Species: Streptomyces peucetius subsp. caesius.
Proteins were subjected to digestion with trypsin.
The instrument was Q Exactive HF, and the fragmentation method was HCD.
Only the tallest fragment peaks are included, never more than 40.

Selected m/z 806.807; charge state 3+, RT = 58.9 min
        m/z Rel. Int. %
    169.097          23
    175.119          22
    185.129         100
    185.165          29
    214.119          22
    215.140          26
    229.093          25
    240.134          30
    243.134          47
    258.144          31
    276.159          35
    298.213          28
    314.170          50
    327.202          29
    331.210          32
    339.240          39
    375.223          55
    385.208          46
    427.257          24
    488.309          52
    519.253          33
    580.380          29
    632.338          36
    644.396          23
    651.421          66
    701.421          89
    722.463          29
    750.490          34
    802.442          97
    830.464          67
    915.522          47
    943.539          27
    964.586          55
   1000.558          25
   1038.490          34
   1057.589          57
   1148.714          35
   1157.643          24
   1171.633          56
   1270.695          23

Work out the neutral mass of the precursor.
2417.399 Da = 3 × (m/z − 1.00728).

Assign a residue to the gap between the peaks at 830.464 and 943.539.
The match is leucine or isoleucine (L/I): gap 113.075, residue mass 113.084.

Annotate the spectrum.
276.159 y2+ +EK
375.223 y3+ +V
488.309 y4+ +I
644.396 y6+ +GV
701.421 y7+ +G
830.464 y8+ +E
943.539 y9+ +L
1000.558 y10+ +G
1057.589 y11+ +G
1171.633 y12+ +N
1270.695 y13+ +V
185.129 b2+ +LA
298.213 b3+ +L
427.257 b4+ +E
964.586 b9+
1148.714 b11+ +IA
258.144 y2-H2O+
169.097 AP internal
214.119 VN internal
215.140 LE-CO internal
229.093 NGG internal
243.134 LE internal
314.170 ALE internal
327.202 GGVI internal
339.240 PLK internal
385.208 ALEA internal
580.380 PLKQI internal
651.421 PLKQIA internal

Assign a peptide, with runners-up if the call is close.
- LALEAPLKQIAVNGGLEGGVIVEK: 99%

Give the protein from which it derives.
Chaperonin GroEL (groL, A0ABY6I7C9), residues 442 to 465.